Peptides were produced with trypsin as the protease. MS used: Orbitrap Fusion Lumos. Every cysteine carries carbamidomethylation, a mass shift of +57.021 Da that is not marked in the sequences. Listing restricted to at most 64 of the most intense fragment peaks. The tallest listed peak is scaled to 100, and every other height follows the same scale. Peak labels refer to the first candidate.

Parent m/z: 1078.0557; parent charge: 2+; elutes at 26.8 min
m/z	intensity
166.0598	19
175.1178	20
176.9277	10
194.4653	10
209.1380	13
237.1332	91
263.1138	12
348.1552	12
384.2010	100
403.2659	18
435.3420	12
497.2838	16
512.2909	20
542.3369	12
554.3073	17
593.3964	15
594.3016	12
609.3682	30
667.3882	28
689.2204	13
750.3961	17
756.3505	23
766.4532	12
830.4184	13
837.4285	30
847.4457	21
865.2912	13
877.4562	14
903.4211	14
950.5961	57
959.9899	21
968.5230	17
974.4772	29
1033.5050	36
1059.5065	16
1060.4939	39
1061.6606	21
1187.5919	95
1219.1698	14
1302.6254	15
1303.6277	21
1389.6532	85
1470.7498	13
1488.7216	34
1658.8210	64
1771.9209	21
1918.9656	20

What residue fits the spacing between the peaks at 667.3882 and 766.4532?
The gap equals 99.0650 and corresponds to valine (V), which has a residue mass of 99.0684.

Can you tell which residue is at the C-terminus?
Arginine [R].

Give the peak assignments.
y1 175.1178, a2 209.1380, b2 237.1332, b3 384.2010, b4 497.2838, y4 512.2909, b5 554.3073, y11²⁺ 594.3016, b6 667.3882, y6 750.3961, b7 766.4532, y7 837.4285, y17-H2O²⁺ 877.4562, y18²⁺ 959.9899, b9 968.5230, y8 974.4772, y11 1187.5919, y12 1302.6254, y12 iso1 1303.6277, y13 1389.6532, y14 1488.7216, y16 1658.8210, y17 1771.9209, y18 1918.9656

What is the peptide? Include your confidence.
VHFLGLVSDGGVHSHTSHLR
Estimated confidence: 99%

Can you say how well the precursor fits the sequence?
The m/z should be 1078.0614 in theory, so the error is -5.3 ppm.

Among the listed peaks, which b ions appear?
b2, b3, b4, b5, b6, b7 and b9.

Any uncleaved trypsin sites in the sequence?
No, none.